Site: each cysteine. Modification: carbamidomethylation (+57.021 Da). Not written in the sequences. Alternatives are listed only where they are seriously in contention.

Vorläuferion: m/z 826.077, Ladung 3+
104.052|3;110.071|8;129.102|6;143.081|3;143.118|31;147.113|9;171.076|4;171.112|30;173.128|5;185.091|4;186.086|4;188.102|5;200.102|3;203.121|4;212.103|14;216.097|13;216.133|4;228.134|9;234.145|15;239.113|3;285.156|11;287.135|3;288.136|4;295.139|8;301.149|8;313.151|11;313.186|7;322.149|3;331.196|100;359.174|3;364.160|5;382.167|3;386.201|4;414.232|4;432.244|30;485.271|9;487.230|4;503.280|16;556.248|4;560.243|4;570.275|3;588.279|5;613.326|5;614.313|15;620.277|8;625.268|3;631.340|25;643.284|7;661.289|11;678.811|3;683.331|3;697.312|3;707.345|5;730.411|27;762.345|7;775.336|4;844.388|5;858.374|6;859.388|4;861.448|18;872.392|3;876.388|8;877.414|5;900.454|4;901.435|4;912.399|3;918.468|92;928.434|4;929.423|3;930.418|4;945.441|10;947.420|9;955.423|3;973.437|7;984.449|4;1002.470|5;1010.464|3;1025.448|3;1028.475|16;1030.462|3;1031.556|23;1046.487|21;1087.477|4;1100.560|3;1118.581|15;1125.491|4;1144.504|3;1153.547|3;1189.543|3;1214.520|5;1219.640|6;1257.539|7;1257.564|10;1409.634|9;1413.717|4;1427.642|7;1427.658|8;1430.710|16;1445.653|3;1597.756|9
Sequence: VANTSSFHTTPNTSLGMVQATPSK - firm, 99%
Molecular formula: C105H170N30O37S; Calculated mass: 2475.2064 Da; Explained intensity: 77%; Bonds covered: 19 of 23; Stretches of unproven order: V1-A2, S5-F7, P11-N12
Assignments:
331.196: y3
918.468: y9
143.118: a2
432.244: y4
171.112: b2
730.411: y7
631.340: y6
1031.556: y10
1046.487: b10
861.448: y8
1028.475: b10-H2O
503.280: y5
1430.710: y14
614.313: y6-NH3
1118.581: y11
234.145: y2
212.103: PN internal
216.097: NT internal
285.156: b3
313.151: TPN internal
1257.564: b12
945.441: b9
147.113: y1
1597.756: b16-H2O
485.271: y5-H2O
228.134: VQ internal
110.071: immonium H
295.139: TPN-H2O internal
1427.658: b14-H2O
301.149: QAT internal
313.186: y3-H2O
129.102: y1-H2O
1219.640: y12
188.102: NT-CO internal
844.388: b8
613.326: y6-H2O
707.345: b7
185.091: PS internal
1413.717: y14-NH3
186.086: AN internal
901.435: y9-NH3
386.201: b4
414.232: y4-H2O
288.136: GMV internal
216.133: y2-H2O
900.454: y9-H2O
487.230: FHTT internal
200.102: QA internal
1100.560: y11-H2O
359.174: MVQ internal
1153.547: y22^2+
1445.653: b14
104.052: immonium M
287.135: ANT internal
239.113: HT internal

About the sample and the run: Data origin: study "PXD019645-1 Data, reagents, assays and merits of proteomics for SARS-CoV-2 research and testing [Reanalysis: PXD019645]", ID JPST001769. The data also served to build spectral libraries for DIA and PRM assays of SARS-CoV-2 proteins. Proteolytic enzyme: trypsin. Data were collected on Orbitrap Fusion Lumos.